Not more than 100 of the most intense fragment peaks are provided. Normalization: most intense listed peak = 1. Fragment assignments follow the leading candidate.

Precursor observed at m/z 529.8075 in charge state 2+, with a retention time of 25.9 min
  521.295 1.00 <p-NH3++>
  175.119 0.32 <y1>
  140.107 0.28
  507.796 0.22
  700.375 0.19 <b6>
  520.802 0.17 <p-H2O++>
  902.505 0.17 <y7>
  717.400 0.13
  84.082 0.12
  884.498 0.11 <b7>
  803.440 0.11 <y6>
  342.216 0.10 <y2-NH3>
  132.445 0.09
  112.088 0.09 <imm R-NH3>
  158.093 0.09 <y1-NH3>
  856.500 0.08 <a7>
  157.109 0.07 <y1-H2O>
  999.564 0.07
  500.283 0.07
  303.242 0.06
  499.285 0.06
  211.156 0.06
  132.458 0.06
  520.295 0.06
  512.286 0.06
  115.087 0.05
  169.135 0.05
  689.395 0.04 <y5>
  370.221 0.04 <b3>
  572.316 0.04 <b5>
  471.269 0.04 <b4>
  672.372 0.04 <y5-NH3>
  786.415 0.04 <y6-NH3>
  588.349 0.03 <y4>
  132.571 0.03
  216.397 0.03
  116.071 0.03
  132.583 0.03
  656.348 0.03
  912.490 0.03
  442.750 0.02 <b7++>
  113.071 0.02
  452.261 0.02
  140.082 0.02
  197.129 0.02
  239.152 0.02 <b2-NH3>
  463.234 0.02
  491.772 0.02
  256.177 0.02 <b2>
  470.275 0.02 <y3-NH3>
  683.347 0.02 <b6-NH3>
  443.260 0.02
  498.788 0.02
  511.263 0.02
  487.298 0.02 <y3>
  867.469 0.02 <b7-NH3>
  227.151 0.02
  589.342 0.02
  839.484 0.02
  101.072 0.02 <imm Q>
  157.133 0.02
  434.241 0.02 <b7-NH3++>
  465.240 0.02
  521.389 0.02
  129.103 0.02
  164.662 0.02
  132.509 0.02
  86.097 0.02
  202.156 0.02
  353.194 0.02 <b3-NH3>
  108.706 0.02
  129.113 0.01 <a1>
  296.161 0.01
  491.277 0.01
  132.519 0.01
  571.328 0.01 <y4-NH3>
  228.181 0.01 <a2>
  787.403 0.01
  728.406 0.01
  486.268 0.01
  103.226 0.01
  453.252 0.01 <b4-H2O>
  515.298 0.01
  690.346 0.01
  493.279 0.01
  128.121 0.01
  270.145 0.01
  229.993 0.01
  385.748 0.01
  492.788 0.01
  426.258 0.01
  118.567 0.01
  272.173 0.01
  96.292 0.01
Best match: RVNTTQK(+56.03)R, 0.90
PTMs: propionylation on K7
Precursor error: +1.1 ppm
Bond coverage: 7 of 7
Species: Homo sapiens
Order not fixed by the main ion series: none

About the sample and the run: The sample was prepared from Homo sapiens. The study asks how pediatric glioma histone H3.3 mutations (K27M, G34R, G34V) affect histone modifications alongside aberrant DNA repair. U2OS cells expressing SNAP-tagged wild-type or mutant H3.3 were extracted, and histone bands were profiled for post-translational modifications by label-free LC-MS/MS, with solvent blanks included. Sample details: strain: U2OS; material: cells (histone gel bands from total extract). The proteins had been digested by trypsin. Run on Q Exactive HF, fragmented with HCD.